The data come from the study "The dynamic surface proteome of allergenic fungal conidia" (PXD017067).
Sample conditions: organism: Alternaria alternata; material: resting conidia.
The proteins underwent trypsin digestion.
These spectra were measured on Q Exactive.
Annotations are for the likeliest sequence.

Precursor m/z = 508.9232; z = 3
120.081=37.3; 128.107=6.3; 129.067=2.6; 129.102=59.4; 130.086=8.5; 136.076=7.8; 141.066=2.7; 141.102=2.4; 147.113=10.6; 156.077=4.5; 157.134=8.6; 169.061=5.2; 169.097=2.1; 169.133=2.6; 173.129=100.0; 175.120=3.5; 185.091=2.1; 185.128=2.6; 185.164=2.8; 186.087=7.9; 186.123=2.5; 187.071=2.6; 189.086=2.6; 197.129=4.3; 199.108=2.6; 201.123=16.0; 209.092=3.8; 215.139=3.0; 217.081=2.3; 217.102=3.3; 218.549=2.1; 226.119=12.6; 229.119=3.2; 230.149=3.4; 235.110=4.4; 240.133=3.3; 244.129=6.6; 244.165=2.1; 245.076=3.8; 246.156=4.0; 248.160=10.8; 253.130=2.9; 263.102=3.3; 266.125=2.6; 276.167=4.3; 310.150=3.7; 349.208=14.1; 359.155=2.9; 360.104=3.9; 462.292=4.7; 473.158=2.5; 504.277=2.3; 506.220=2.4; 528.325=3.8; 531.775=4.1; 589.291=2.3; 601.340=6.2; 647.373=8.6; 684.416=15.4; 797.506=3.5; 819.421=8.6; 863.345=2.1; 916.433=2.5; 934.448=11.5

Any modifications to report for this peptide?
Nope.

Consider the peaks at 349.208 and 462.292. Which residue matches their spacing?
The difference is 113.084, which corresponds to leucine or isoleucine (L/I), residue mass 113.084.

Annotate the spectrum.
imm(F) at 120.081; y1-H2O at 129.102; y1-NH3 at 130.086; y1 at 147.113; a2 at 173.129; int. GQ at 186.087; int. IT-H2O at 197.129; b2 at 201.123; int. IT at 215.139; y2-H2O at 230.149; int. FD-CO at 235.110; int. DK at 244.129; y2 at 248.160; int. FD at 263.102; y3 at 349.208; int. DKD at 359.155; y4 at 462.292; y10 2+ at 531.775; y11 2+ at 589.291; y6 at 647.373; y8 at 819.421; y9-H2O at 916.433; y9 at 934.448

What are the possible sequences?
SLFDKDGDGQITTK
P(correct): 0.99

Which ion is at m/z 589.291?
At m/z 589.291 the ion is y11 2+, which denotes the last 11 residues (DKDGDGQITTK), charge 2+.

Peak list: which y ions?
y1, y2, y3, y4, y6, y8, y9, y10 and y11.

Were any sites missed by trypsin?
1; cleavage was missed after K5.